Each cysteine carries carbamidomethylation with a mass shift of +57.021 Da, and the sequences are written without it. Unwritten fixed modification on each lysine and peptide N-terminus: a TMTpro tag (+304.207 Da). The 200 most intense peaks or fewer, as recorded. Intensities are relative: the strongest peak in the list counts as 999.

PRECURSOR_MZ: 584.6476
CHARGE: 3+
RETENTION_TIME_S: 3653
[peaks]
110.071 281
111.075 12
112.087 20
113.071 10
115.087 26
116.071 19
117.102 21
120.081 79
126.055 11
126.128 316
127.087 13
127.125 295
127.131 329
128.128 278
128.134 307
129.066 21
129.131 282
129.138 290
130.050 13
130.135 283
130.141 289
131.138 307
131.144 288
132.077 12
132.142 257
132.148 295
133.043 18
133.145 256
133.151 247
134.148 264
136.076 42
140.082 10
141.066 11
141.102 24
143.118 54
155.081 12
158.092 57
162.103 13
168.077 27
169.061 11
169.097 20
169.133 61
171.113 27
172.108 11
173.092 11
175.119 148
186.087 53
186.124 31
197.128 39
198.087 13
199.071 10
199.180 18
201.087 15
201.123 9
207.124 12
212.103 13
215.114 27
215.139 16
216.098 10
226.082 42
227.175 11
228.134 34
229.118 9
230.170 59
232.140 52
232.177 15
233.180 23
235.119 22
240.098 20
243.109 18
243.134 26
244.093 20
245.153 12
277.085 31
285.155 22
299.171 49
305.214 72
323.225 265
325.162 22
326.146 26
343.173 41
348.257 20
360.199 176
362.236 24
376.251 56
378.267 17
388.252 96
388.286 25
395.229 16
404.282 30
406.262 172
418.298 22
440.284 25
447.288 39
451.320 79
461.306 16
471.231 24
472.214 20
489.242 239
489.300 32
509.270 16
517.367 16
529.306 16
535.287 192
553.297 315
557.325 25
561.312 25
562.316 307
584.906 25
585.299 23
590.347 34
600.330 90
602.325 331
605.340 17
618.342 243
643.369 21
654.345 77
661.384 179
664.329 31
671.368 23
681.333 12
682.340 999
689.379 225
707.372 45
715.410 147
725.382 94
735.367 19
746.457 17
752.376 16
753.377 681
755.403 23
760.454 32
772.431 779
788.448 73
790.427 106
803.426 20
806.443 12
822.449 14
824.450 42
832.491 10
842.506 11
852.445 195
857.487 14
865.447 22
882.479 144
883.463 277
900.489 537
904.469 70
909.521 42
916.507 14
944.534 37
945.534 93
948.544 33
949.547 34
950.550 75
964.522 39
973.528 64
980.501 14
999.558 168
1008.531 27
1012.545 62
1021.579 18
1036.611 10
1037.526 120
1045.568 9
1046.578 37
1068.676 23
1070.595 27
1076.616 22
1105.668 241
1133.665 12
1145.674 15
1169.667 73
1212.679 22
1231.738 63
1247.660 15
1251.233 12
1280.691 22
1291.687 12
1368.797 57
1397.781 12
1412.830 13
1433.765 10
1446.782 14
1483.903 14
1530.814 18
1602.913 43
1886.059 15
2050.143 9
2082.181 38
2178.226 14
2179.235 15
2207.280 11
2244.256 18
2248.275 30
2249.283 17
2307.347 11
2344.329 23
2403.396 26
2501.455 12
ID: TM[Oxidation]EAVQGLLEQGR (0.99)
Modifications: oxidation on M2
Explained intensity: 72%
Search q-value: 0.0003
Precursor neutral mass: 1750.921 Da
Order not fixed by the main ion series: none
Peak labels:
112.087,imm. R-NH3
126.128,tag reporter
127.125,tag reporter
127.131,tag reporter
128.128,tag reporter
128.134,tag reporter
129.131,tag reporter
129.138,tag reporter
130.135,tag reporter
130.141,tag reporter
131.138,tag reporter
131.144,tag reporter
132.142,tag reporter
132.148,tag reporter
133.145,tag reporter
133.151,tag reporter
134.148,tag reporter
143.118,int. AV-CO
158.092,y1-NH3
171.113,int. AV
173.092,int. EA-CO
175.119,y1
186.087,int. QG
199.180,int. LL-CO
201.087,int. EA
215.114,y2-NH3
215.139,int. LE-CO
227.175,int. LL
228.134,int. VQ
232.140,y2
243.134,int. LE
277.085,int. M[Oxidation]E
285.155,int. VQG
299.171,int. AVQ
305.214,whole tag
343.173,y3-NH3
360.199,y3
378.267,a1
406.262,b1
471.231,y4-H2O
472.214,y4-NH3
489.242,y4
489.300,b2-CH4SO
535.287,b2-H2O
553.297,b2
602.325,y5
618.342,b3-CH4SO
654.345,a3
664.329,b3-H2O
682.340,b3
689.379,b4-CH4SO
715.410,y6
725.382,a4
735.367,b4-H2O
753.377,b4
755.403,y7-NH3
772.431,y7
788.448,b5-CH4SO
824.450,a5
852.445,b5
882.479,y8-H2O
883.463,y8-NH3
900.489,y8
916.507,b6-CH4SO
973.528,b7-CH4SO
980.501,b6
999.558,y9
1037.526,b7
1070.595,y10

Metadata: The sample comes from Rattus norvegicus. Conditions of this sample: material: hippocampus; time: young adult (8 weeks old at start); tmt mix: ethanol gavage and water gavage rats; fraction: 20. The protease here was trypsin. Instrument of acquisition: Q Exactive HF.